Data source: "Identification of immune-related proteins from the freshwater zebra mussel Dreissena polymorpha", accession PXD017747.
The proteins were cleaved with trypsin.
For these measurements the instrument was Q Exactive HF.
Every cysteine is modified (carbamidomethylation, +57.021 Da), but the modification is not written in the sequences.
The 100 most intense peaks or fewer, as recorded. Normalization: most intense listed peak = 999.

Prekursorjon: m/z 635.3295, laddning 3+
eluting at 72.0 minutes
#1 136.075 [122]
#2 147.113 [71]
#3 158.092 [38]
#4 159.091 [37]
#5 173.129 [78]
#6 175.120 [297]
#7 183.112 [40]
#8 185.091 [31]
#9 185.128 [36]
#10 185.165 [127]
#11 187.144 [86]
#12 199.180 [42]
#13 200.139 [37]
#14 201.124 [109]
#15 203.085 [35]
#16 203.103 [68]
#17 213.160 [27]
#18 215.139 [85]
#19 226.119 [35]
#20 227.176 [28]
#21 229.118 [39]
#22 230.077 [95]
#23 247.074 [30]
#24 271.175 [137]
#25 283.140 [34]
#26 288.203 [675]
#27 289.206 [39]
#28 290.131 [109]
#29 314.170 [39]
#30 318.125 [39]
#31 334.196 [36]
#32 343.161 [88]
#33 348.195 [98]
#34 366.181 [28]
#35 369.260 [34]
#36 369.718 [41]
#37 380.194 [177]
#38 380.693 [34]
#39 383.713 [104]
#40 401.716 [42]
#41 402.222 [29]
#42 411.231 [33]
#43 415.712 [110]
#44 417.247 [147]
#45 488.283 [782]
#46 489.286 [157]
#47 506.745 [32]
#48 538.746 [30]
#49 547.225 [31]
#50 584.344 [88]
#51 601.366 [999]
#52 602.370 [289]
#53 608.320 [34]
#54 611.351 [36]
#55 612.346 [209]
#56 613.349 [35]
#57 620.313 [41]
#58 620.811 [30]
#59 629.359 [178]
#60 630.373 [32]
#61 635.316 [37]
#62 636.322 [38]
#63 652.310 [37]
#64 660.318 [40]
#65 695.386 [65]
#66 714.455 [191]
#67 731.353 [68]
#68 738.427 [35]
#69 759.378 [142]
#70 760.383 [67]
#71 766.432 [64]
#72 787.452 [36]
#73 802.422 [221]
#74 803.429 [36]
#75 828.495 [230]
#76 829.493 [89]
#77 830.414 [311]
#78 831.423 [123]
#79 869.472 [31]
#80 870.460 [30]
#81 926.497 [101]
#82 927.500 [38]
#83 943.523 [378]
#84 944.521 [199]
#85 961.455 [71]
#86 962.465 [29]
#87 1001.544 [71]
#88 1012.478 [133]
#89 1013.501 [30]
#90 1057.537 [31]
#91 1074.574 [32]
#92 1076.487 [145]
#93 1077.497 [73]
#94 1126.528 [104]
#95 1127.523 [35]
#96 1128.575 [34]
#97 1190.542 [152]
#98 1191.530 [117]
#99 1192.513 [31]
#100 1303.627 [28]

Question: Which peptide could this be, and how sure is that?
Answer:
  VLRNEM[+15.9949]AMDNLLAEIR | 0.99

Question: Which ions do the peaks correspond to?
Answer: y1+ 175.120 | y2+ 288.203 | y3+ 417.247 | y4+ 488.283 | y5+ 601.366 | y6+ 714.455 | y7+ 828.495 | y8+ 943.523 | y9+ 1074.574 | b2+ 213.160 | b3+ 369.260 | b5+ 612.346 | b6+ 759.378 | b6++ 380.194 | b7+ 830.414 | b7++ 415.712 | b8+ 961.455 | b9+ 1076.487 | b9++ 538.746 | b10+ 1190.542 | b11+ 1303.627 | b11++ 652.310 | y1-NH3+ 158.092 | y2-NH3+ 271.175 | y5-NH3+ 584.344 | y8-NH3+ 926.497 | y9-NH3+ 1057.537 | y10-NH3+ 1128.575 | b6-CH4SO+ 695.386 | b10-CH4SO+ 1126.528 | a2+ 185.165 | a7+ 802.422 | int(LA) 185.128 | int(LL-CO) 199.180 | int(AM) 203.085 | int(LL) 227.176 | int(DN) 230.077 | int(MD) 247.074 | int(LAE) 314.170 | int(DNL) 343.161 | int(RNEM[+15.9949]) 547.225 | y2+ iso1 289.206 | b6++ iso1 380.693 | y4+ iso1 489.286 | y5+ iso1 602.370 | b5+ iso1 613.349 | b6+ iso1 760.383 | a7+ iso1 803.429 | y7+ iso1 829.493 | b7+ iso1 831.423 | y8-NH3+ iso1 927.500 | y8+ iso1 944.521 | b8+ iso1 962.465 | b9+ iso1 1077.497 | b10-CH4SO+ iso1 1127.523

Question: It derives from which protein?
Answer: C1q domain-containing protein (DPMN_190379, A0A9D4IAC0), residues 41 to 56; the same sequence is also encoded elsewhere (other genes: 1).